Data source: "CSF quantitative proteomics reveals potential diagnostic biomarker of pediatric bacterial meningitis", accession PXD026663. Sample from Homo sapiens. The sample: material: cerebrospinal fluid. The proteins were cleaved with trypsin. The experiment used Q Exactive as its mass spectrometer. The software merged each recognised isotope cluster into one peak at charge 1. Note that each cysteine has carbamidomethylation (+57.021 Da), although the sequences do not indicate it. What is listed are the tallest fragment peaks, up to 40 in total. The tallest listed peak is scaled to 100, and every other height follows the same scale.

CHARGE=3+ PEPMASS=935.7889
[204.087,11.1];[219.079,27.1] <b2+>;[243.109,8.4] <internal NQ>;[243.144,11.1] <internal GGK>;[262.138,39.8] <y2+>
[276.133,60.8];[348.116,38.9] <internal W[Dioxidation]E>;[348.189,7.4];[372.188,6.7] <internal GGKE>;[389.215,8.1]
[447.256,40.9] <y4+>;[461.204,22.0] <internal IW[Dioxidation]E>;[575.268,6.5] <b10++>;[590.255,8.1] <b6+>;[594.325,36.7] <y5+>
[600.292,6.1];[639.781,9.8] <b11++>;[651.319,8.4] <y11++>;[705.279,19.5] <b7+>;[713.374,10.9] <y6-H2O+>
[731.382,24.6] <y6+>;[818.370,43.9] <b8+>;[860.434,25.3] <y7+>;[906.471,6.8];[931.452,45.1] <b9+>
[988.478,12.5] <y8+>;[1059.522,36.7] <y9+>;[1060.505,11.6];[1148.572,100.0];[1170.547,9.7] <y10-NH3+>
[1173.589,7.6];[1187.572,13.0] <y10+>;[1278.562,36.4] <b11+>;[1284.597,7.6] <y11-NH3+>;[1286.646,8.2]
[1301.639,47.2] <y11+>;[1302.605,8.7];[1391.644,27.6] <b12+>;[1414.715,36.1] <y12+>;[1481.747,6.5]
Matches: {"SMGGKEDLIW[Dioxidation]ELLNQAQEHFGKDK": "90%"}
Modified residues: dioxidation on W10 | Precursor error: +0.3 ppm | Share of listed intensity explained: 73% | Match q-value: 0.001 | Organism: Homo sapiens | Neutral mass: 2804.345 Da | Order taken from the database: S1-M2, G3-E6, G21-K22, D23-K24